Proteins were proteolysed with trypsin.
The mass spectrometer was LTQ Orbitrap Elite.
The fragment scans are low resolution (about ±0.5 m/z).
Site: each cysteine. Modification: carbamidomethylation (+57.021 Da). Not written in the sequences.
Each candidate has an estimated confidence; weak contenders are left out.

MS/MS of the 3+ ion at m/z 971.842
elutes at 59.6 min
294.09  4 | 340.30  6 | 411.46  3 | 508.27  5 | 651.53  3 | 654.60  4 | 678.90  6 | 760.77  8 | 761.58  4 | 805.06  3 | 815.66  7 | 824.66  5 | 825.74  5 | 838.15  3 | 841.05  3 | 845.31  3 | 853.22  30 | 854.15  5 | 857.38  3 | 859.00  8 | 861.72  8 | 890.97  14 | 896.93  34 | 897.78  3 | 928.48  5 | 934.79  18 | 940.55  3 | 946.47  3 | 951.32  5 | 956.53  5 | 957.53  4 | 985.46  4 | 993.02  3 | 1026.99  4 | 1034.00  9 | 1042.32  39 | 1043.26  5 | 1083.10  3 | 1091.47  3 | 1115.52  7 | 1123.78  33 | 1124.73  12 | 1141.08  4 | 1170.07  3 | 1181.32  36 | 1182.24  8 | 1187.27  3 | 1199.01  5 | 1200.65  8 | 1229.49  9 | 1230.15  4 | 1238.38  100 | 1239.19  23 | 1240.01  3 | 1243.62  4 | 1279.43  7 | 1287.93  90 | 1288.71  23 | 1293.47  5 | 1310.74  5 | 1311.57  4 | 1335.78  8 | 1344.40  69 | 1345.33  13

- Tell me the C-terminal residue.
  Lysine [K].

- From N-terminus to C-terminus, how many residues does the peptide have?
  Residues: 25.

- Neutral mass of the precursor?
  Taking the proton mass 1.00728 off the m/z and then multiplying by 3 gives 2912.504 Da.

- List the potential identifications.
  {"ILIVNDYNTYGQYRPTPGVLQVDFK": 0.99}

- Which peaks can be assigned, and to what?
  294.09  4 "y2" | 340.30  6 "b3" | 411.46  3 "?" | 508.27  5 "y4" | 651.53  3 "?" | 654.60  4 "?" | 678.90  6 "y12++" | 760.77  8 "?" | 761.58  4 "?" | 805.06  3 "?" | 815.66  7 "?" | 824.66  5 "y14++" | 825.74  5 "?" | 838.15  3 "?" | 841.05  3 "?" | 845.31  3 "?" | 853.22  30 "y15++" | 854.15  5 "?" | 857.38  3 "b14++" | 859.00  8 "y22+++" | 861.72  8 "?" | 890.97  14 "?" | 896.93  34 "b15-H2O++ or y23+++" | 897.78  3 "?" | 928.48  5 "?" | 934.79  18 "y16++" | 940.55  3 "?" | 946.47  3 "?" | 951.32  5 "?" | 956.53  5 "b16++" | 957.53  4 "?" | 985.46  4 "?" | 993.02  3 "?" | 1026.99  4 "?" | 1034.00  9 "b18++" | 1042.32  39 "y18++" | 1043.26  5 "?" | 1083.10  3 "b19++" | 1091.47  3 "?" | 1115.52  7 "?" | 1123.78  33 "y19++" | 1124.73  12 "?" | 1141.08  4 "?" | 1170.07  3 "?" | 1181.32  36 "y20++" | 1182.24  8 "?" | 1187.27  3 "?" | 1199.01  5 "?" | 1200.65  8 "y11" | 1229.49  9 "y21-H2O++ or y21-NH3++" | 1230.15  4 "?" | 1238.38  100 "y21++" | 1239.19  23 "?" | 1240.01  3 "?" | 1243.62  4 "?" | 1279.43  7 "?" | 1287.93  90 "y22++" | 1288.71  23 "?" | 1293.47  5 "?" | 1310.74  5 "b23++" | 1311.57  4 "?" | 1335.78  8 "?" | 1344.40  69 "y23++" | 1345.33  13 "?"

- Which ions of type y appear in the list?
  y2, y4, y11, y12, y14, y15, y16, y18, y19, y20, y21, y22 and y23.

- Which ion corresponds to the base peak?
  m/z: 1238.38 | Ion: y21++ | Description: the last 21 residues (NDYNTYGQYRPTPGVLQVDFK), charge 2+

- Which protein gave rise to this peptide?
  Mitochondrial RNA binding complex 1 subunit (Tb04.1D20.380, Q57Y19), residues 790 to 814 (other genes whose proteins hold it: 1).

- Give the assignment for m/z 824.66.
  Peak at m/z 824.66, assigned y14++: the last 14 residues (QYRPTPGVLQVDFK), charge 2+.